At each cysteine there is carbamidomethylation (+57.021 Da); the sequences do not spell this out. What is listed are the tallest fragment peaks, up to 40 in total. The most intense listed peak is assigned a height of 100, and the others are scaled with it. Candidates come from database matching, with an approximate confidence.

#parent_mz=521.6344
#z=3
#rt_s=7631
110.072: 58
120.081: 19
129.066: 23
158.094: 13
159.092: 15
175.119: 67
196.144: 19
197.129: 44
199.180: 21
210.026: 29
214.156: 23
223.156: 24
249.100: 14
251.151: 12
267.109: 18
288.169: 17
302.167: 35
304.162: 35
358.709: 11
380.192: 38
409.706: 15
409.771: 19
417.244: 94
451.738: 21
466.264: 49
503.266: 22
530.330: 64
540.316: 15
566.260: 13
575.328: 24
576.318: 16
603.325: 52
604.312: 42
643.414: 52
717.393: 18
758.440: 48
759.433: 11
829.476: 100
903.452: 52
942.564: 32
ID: QIIEHIADLLIER
Chance of being right: 0.99
Mods: none
Formula: C70H119N19O21
Theoretical neutral mass: 1561.8828 Da
Precursor mass error: -0.9 ppm
Backbone bonds with an ion: 9 of 12
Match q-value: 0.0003
From protein: Delta-1-pyrroline-5-carboxylate synthase (DPMN_165138, A0A9D4EWJ9)
Protein positions: 410-422
Measured neutral mass: 1561.881 Da
Annotation: 829.476 [y7+] | 417.244 [y3+] | 175.119 [y1+] | 530.330 [y4+] | 110.072 [imm H] | 603.325 [b5-H2O+] | 903.452 [b8-NH3+] | 643.414 [y5+] | 466.264 [b4-H2O+] | 758.440 [y6+] | 604.312 [b5-NH3+] | 380.192 [internal IEH] | 302.167 [b5-H2O++] | 304.162 [y2+] | 942.564 [y8+] | 223.156 [internal HI-CO] | 214.156 [a2+] | 451.738 [b8-H2O++] | 717.393 [b6-NH3+] | 267.109 [internal EH] | 540.316 [y9++] | 249.100 [internal EH-H2O] | 158.094 [y1-NH3+] | 251.151 [internal HI] | 358.709 [b6-H2O++]

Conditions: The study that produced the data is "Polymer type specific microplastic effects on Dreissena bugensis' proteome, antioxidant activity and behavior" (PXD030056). Material from Dreissena rostriformis bugensis was analysed. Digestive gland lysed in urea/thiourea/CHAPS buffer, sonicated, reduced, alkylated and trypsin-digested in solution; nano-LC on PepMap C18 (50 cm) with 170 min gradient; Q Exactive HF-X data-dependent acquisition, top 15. The proteins underwent trypsin digestion. Mass spectrometer used: Q Exactive HF-X.